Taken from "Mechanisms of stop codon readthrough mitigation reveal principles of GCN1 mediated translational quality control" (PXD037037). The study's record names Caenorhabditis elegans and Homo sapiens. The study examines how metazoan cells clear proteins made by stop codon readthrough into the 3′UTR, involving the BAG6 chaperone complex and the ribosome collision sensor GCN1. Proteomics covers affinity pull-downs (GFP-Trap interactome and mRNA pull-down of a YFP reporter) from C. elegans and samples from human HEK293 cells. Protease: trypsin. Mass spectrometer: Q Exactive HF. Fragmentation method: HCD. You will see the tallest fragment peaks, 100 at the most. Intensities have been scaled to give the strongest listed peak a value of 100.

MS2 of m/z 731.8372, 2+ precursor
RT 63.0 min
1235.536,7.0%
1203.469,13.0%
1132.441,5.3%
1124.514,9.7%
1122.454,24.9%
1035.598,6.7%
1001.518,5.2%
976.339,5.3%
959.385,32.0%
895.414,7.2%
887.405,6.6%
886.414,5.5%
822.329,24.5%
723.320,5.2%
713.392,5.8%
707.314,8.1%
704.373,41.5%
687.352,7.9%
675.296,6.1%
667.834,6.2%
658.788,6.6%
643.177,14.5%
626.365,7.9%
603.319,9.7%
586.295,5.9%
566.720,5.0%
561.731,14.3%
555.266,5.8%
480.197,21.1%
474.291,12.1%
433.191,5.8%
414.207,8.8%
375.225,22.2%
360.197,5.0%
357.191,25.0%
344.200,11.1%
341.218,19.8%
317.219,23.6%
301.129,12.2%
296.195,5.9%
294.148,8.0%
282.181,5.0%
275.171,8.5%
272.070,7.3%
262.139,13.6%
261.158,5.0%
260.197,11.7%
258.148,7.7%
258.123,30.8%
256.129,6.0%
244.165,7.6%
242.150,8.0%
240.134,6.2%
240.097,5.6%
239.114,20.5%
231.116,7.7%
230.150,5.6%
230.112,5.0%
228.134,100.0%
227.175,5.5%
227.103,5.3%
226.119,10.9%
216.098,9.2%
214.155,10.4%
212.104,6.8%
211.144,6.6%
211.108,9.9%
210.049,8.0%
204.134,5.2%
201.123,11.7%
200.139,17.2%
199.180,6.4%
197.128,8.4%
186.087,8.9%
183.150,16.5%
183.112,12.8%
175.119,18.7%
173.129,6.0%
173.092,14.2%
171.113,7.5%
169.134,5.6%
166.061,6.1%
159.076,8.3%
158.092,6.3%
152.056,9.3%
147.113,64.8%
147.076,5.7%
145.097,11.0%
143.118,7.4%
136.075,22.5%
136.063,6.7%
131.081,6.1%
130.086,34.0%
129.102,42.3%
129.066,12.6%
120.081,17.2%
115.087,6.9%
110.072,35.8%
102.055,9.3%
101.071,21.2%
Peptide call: INIYHDC(cam)DDGIK [50%] or LNIYHDC(cam)DDGLK [50%]
Observed mass: 1461.660 Da
Annotation (first sequence): 147.113 y1, 260.197 y2, 317.219 y3, 822.329 y7, 959.385 y8, 480.197 y8 2+, 1122.454 y9, 561.731 y9 2+, 1235.536 y10, 675.296 y11 2+, 228.134 b2, 341.218 b3, 1203.469 b10, 658.788 b11 2+, 129.102 y1-H2O, 130.086 y1-NH3, 211.108 b2-NH3, 200.139 a2, 723.320 precursor-NH3 2+, 110.072 H immonium, 136.075 Y immonium